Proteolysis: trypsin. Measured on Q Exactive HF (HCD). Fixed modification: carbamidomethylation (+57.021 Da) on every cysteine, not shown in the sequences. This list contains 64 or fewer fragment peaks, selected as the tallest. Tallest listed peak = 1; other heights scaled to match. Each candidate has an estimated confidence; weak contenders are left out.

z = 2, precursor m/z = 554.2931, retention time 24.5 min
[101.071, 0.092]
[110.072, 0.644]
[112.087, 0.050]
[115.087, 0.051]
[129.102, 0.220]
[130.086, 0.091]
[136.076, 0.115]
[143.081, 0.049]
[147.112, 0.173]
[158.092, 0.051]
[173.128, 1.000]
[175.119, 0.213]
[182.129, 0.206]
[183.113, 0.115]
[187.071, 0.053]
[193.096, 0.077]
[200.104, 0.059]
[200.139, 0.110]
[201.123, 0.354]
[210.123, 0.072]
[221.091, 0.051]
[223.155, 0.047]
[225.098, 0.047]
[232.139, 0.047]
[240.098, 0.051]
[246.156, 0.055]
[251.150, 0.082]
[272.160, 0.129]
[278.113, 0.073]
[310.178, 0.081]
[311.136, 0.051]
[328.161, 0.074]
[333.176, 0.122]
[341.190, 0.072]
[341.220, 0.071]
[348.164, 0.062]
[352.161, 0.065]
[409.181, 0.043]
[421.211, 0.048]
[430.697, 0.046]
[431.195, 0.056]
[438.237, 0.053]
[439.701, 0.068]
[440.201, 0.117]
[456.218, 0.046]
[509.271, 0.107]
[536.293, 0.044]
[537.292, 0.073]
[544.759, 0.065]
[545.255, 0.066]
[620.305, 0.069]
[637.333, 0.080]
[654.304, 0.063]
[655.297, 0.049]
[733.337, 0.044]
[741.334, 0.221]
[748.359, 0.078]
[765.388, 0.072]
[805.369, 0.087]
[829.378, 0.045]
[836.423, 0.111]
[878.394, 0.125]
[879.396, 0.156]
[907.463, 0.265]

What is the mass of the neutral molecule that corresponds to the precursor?
1106.572 Da; that is (m/z − 1.00728) times 2.

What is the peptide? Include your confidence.
SIAAQQAQYK
Reliability: high

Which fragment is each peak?
101.071 is Imm-Q, 115.087 is int AA-CO, 129.102 is y1-H2O+, 130.086 is y1-NH3+, 136.076 is Imm-Y, 143.081 is int AA, 147.112 is y1+, 173.128 is a2+, 183.113 is b2-H2O+, 200.104 is int AQ, 201.123 is b2+, 272.160 is b3+, 310.178 is y2+, 328.161 is int AQQ, 421.211 is y3-NH3+, 438.237 is y3+, 456.218 is int QQAQ, 509.271 is y4+, 620.305 is y5-NH3+, 637.333 is y5+, 748.359 is y6-NH3+, 765.388 is y6+, 836.423 is y7+, 907.463 is y8+